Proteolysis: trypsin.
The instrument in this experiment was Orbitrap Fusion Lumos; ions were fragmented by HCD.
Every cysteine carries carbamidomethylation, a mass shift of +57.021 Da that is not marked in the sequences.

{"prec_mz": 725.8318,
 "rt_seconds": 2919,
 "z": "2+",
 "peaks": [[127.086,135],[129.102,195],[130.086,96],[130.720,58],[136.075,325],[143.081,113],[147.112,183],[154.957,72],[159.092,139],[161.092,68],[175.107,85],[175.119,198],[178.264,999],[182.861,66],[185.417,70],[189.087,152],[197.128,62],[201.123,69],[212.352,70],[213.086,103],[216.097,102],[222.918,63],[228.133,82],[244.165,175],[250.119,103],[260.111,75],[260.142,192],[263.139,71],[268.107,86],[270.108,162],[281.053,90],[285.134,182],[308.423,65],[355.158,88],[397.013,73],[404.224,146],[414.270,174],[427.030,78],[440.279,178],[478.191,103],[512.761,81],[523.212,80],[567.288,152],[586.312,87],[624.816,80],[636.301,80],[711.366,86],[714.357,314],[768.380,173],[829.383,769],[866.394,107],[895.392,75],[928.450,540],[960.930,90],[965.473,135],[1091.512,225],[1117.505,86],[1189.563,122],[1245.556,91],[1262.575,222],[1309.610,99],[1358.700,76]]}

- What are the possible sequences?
  1) STGNYVDFYSAAR: 0.99

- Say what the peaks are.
  - 829.383: y7
- 928.450: y8
- 136.075: Y immonium
- 714.357: y6
- 1091.512: y9
- 1262.575: y11
- 175.119: y1
- 567.288: y5
- 189.087: b2
- 404.224: y4
- 1245.556: y11-17
- 523.212: b5
- 161.092: a2

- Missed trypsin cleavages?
  No, none.

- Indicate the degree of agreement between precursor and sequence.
  The computed m/z is 725.8335; the error is therefore -2.3 ppm.